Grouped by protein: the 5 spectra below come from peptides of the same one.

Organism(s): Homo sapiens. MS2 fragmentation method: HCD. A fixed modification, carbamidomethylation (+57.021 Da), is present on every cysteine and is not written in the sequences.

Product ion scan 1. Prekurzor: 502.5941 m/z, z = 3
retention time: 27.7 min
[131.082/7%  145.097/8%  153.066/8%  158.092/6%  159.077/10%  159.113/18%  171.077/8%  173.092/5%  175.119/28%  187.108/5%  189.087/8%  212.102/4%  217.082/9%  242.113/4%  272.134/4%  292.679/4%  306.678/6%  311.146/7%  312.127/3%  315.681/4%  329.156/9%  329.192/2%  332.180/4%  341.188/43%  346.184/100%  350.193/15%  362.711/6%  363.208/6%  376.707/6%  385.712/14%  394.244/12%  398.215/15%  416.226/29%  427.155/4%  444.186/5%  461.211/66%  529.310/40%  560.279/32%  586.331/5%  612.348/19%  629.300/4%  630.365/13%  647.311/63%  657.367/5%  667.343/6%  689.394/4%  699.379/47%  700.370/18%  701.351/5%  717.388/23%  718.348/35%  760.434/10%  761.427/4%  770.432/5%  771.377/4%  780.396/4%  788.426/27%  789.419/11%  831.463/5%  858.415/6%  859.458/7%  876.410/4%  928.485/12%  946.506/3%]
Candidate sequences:
1. RTASLTSAASVDGNR [firm, 99%]
What each peak is: 131.08 -> int(AS-CO); 145.10 -> int(TA-CO); 158.09 -> y1-NH3; 159.08 -> int(AS); 159.11 -> int(SV-CO); 171.08 -> int(TS-H2O); 173.09 -> int(TA); 175.12 -> y1; 187.11 -> int(SV); 189.09 -> int(TS); 272.13 -> y2-NH3; 306.68 -> b6-H2O++; 315.68 -> b6++; 329.16 -> y3-NH3; 329.19 -> b3; 346.18 -> y3; 350.19 -> b7-H2O++; 385.71 -> b8-H2O++; 398.22 -> b4-H2O; 416.23 -> b4; 444.19 -> y4-NH3; 461.21 -> y4; 529.31 -> b5; 560.28 -> y5; 612.35 -> b6-H2O; 629.30 -> y6-H2O; 647.31 -> y6; 689.39 -> a7; 699.38 -> b7-H2O; 700.37 -> b7-NH3; 717.39 -> b7; 718.35 -> y7; 760.43 -> a8; 771.38 -> y8-H2O; 788.43 -> b8; 859.46 -> b9; 876.41 -> y9; 928.49 -> b10-H2O

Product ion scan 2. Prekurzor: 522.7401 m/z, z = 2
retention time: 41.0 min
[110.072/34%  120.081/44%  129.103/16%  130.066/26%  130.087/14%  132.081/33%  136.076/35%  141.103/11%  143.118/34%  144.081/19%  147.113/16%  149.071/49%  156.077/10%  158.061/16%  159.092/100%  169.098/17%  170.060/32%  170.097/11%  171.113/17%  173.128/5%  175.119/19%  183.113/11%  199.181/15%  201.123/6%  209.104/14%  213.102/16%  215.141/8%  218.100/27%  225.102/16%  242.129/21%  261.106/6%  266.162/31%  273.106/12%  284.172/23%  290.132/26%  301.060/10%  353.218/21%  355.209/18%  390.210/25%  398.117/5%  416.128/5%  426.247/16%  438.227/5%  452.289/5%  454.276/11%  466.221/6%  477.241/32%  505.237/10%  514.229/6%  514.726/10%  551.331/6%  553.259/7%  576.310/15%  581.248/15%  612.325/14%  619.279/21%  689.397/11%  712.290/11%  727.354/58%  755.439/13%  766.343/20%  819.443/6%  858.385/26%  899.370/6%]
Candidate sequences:
1. WMDWAAHK [firm, 99%]
What each peak is: 110.07 -> imm H; 129.10 -> y1-H2O; 130.09 -> y1-NH3; 147.11 -> y1; 159.09 -> imm W; 266.16 -> y2-H2O; 284.17 -> y2; 290.13 -> a2; 355.21 -> y3; 426.25 -> y4; 466.22 -> int(WAAH); 514.23 -> parent-NH3++; 612.33 -> y5; 727.35 -> y6; 858.39 -> y7

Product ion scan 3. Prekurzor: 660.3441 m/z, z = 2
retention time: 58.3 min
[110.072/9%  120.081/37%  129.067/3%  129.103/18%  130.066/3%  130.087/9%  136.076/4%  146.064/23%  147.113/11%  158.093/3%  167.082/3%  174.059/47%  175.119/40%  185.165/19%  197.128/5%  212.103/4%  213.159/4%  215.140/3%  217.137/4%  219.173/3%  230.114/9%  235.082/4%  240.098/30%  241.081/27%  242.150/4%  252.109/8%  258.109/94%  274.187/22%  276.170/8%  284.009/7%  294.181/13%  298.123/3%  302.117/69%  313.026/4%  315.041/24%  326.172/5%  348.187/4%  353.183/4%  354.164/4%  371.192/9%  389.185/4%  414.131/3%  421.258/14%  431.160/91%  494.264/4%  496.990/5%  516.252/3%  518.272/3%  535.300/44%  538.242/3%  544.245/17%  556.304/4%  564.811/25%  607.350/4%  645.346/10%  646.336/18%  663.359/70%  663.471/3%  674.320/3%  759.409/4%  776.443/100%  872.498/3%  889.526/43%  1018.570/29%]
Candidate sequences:
1. [Acetyl]-MQEIIQNFVR [firm, 99%]
What each peak is: 120.08 -> imm F; 146.06 -> a1; 158.09 -> y1-NH3; 174.06 -> b1; 175.12 -> y1; 230.11 -> int(QE-CO); 240.10 -> int(QE-H2O); 242.15 -> int(IQ); 258.11 -> int(QE); 274.19 -> y2; 302.12 -> b2; 353.18 -> int(QEI-H2O); 371.19 -> int(QEI); 414.13 -> b3-NH3; 421.26 -> y3; 431.16 -> b3; 516.25 -> a4; 518.27 -> y4-NH3; 535.30 -> y4; 544.25 -> b4; 564.81 -> y9-H2O++; 646.34 -> y5-NH3; 663.36 -> y5; 759.41 -> y6-NH3; 776.44 -> y6; 872.50 -> y7-NH3; 889.53 -> y7; 1018.57 -> y8

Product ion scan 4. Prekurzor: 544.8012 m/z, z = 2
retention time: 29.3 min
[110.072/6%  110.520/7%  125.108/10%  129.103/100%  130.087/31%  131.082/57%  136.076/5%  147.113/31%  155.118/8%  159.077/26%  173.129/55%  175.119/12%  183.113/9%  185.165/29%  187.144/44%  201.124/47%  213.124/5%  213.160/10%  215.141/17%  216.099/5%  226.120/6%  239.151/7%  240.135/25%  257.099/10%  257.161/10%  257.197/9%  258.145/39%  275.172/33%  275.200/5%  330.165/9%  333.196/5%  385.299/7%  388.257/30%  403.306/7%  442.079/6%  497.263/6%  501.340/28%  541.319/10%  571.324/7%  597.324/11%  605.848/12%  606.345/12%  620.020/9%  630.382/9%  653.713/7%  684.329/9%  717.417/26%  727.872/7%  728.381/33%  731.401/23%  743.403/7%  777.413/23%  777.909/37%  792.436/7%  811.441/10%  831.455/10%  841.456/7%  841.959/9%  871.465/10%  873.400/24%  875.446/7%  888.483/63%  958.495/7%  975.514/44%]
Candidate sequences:
1. LSGNSELIQK [firm, 99%]
What each peak is: 129.10 -> y1-H2O; 130.09 -> y1-NH3; 147.11 -> y1; 173.13 -> a2; 183.11 -> b2-H2O; 201.12 -> b2; 240.14 -> b3-H2O; 257.16 -> y2-H2O; 258.15 -> b3; 275.17 -> y2; 330.17 -> int(SEL); 388.26 -> y3; 501.34 -> y4; 630.38 -> y5; 684.33 -> b7-NH3; 717.42 -> y6; 831.46 -> y7; 888.48 -> y8; 958.50 -> y9-NH3; 975.51 -> y9

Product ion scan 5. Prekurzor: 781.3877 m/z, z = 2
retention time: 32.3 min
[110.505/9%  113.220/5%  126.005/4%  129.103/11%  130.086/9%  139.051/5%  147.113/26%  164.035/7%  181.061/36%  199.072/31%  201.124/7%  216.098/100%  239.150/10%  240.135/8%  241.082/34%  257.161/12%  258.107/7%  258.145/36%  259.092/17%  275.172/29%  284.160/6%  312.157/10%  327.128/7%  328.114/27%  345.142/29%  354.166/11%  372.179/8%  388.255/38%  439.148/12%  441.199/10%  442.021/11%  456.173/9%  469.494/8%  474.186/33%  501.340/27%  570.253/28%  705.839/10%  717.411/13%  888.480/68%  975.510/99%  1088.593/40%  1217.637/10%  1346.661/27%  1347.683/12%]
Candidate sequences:
1. SQEELSGNSELIQK [firm, 99%]
What each peak is: 129.10 -> y1-H2O; 130.09 -> y1-NH3; 147.11 -> y1; 199.07 -> b2-NH3; 201.12 -> int(LS); 216.10 -> b2; 241.08 -> int(EE-H2O); 257.16 -> y2-H2O; 258.11 -> int(QE); 258.15 -> y2-NH3; 259.09 -> int(EE); 275.17 -> y2; 327.13 -> b3-H2O; 328.11 -> b3-NH3; 345.14 -> b3; 354.17 -> int(EEL-H2O); 372.18 -> int(EEL); 388.26 -> y3; 456.17 -> b4-H2O; 474.19 -> b4; 501.34 -> y4; 717.41 -> y6; 888.48 -> y8; 975.51 -> y9; 1088.59 -> y10; 1217.64 -> y11

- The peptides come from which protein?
  Protein NDRG2 (NDRG2, Q9UN36).

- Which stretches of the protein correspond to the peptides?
  MQEIIQNFVR (88-97), WMDWAAHK (178-185), SQEELSGNSELIQK (203-216), LSGNSELIQK (207-216), RTASLTSAASVDGNR (329-343).

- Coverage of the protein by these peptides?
  13% (47 of 371 residues).